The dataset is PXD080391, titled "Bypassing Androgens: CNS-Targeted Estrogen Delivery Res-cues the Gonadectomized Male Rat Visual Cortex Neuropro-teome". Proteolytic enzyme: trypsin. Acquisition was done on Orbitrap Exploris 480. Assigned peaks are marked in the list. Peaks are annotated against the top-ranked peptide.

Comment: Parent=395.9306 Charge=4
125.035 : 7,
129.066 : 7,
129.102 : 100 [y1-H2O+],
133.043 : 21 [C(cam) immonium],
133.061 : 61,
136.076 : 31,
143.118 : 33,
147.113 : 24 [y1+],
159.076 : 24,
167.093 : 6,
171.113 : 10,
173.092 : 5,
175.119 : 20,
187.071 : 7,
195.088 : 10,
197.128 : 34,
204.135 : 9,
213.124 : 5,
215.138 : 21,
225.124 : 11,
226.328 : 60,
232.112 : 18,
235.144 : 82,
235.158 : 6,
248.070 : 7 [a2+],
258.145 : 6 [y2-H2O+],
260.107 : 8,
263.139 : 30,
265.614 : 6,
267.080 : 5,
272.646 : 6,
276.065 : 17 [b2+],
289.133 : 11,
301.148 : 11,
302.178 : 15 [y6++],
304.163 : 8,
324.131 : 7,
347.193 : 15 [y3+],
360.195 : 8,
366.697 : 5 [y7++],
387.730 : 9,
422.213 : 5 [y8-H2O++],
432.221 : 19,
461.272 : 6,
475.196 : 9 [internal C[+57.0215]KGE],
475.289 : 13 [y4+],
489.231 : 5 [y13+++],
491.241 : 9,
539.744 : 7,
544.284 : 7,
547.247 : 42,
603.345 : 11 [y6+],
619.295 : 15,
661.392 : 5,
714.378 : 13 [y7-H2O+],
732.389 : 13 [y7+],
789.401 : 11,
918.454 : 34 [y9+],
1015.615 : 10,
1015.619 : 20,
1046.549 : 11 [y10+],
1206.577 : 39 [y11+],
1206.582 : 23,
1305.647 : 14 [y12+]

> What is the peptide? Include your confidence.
{"DC[+57.0215]VC[+57.0215]KGEEGAKAEK": "almost certain, 99%"}